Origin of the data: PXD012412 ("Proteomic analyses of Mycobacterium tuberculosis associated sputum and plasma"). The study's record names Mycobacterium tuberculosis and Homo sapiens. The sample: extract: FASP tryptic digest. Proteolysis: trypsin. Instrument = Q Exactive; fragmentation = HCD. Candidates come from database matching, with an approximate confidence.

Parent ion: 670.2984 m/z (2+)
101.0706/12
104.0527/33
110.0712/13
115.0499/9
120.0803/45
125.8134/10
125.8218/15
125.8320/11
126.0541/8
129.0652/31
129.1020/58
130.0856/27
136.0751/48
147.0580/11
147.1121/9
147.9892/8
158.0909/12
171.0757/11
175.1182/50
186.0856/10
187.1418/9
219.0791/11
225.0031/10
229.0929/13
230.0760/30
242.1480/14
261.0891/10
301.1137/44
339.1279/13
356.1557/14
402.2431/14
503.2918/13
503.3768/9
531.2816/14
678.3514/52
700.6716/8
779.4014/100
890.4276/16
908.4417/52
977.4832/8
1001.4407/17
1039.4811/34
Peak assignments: y(1) = 175.1182, y(3) = 402.2431, y(4) = 531.2816, y(5) = 678.3514, y(6) = 779.4014, y(7) = 908.4417, y(8) = 1039.4811, b(2) = 129.0652, b(3) = 186.0856, b(4) = 301.1137, y(7)-H2O = 890.4276, a(2) = 101.0706, a(3) = 158.0909, internal-GG = 115.0499, internal-GGD = 230.0760, internal-ME = 261.0891, imm(M) = 104.0527, imm(F) = 120.0803
Best candidate: AGGDMETFENIR 99%
Modifications: none
Formula: C55H86N16O21S
Calculated monoisotopic mass: 1338.5874 Da
Error: -3.9 ppm
Share of listed intensity explained: 60%
Backbone bonds with an ion: 9 of 11
From protein: Mucin-5B (MUC5B, Q9HC84)
Location: 1804-1815